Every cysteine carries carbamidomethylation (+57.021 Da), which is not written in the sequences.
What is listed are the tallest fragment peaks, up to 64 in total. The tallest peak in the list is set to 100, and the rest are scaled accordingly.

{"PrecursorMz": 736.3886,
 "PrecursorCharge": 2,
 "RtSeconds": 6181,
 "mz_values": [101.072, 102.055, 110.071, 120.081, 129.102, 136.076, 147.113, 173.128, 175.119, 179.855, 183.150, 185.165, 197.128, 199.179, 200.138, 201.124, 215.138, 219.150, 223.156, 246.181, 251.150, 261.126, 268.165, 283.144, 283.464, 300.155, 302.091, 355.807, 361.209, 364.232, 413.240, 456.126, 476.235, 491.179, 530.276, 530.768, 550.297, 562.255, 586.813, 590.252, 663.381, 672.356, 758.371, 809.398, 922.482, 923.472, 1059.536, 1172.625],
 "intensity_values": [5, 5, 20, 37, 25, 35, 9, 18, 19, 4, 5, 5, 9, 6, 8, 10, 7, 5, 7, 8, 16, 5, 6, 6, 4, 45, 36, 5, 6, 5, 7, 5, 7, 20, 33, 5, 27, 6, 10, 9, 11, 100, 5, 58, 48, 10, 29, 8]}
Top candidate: DAILHLGEFMGLR, 90%
Modifications: none | Elemental formula: C66H106N18O18S | Error: -1.8 ppm | Matched intensity: 49% | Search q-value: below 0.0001 | Precursor neutral mass: 1470.763 Da | Stretches of unproven order: D1-I3, G7-L12
What each peak is: {"immonium E": 102.055, "immonium H": 110.071, "immonium F": 120.081, "y1": 175.119, "int. LH-CO": 223.156, "int. LH": 251.150, "b3": 300.155, "int. ILH": 364.232, "b4": 413.240, "y9 2+": 530.276, "b5": 550.297, "y10 2+": 586.813, "b6": 663.381, "y7": 809.398, "y8": 922.482, "y9": 1059.536, "y10": 1172.625}

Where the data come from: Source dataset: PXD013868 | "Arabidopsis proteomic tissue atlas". The sample under study is from Arabidopsis thaliana. Recorded for this sample: strain: Columbia-0; genotype: wild type. Digest: trypsin. Acquisition details: instrument Q Exactive HF, fragmentation HCD.